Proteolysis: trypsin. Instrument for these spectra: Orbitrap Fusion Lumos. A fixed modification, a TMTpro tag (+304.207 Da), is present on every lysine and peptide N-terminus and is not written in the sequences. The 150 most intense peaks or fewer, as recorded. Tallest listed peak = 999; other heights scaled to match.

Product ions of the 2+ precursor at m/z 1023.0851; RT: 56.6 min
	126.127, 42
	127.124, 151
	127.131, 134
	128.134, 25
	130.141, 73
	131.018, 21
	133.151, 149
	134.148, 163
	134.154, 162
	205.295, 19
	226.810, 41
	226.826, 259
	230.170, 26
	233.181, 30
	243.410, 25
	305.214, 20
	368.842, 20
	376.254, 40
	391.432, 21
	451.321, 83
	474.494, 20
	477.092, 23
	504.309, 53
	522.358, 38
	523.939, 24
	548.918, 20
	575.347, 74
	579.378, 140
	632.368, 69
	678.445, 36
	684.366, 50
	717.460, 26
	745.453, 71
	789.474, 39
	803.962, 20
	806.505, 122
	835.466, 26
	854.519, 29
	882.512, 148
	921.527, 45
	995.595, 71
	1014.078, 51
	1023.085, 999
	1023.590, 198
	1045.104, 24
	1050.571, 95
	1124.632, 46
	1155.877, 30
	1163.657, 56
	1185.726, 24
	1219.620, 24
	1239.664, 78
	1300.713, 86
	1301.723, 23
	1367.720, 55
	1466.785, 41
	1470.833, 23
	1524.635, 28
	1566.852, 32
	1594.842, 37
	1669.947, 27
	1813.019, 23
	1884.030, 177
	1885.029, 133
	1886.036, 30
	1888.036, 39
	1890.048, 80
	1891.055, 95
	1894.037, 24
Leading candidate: AGAAGLHIEDQVGAK
Confidence: firm, 99%
Modifications: only the fixed ones
Elemental formula: C77[13C]14H151N21[15N]4O27
Share of listed intensity explained: 75%
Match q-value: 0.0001
Neutral mass: 2044.156 Da
Order not fixed by the main ion series: G2-A3
Annotation: 126.127 (tag reporter) | 127.124 (tag reporter) | 127.131 (tag reporter) | 128.134 (tag reporter) | 130.141 (tag reporter) | 133.151 (tag reporter) | 134.148 (tag reporter) | 134.154 (tag reporter) | 305.214 (cleaved tag) | 376.254 (b1) | 451.321 (y1) | 504.309 (b3) | 522.358 (y2) | 575.347 (b4) | 579.378 (y3) | 632.368 (b5) | 678.445 (y4) | 684.366 (b11++) | 717.460 (a6) | 745.453 (b6) | 789.474 (y5-NH3) | 806.505 (y5) | 835.466 (y14++) | 854.519 (a7) | 882.512 (b7) | 921.527 (y6) | 995.595 (b8) | 1014.078 (parent-H2O++) | 1023.085 (parent++) | 1023.590 (parent++ 13C) | 1050.571 (y7) | 1124.632 (b9) | 1163.657 (y8) | 1239.664 (b10) | 1300.713 (y9) | 1301.723 (y9 13C) | 1367.720 (b11) | 1466.785 (b12) | 1470.833 (y11) | 1566.852 (a14) | 1594.842 (b14)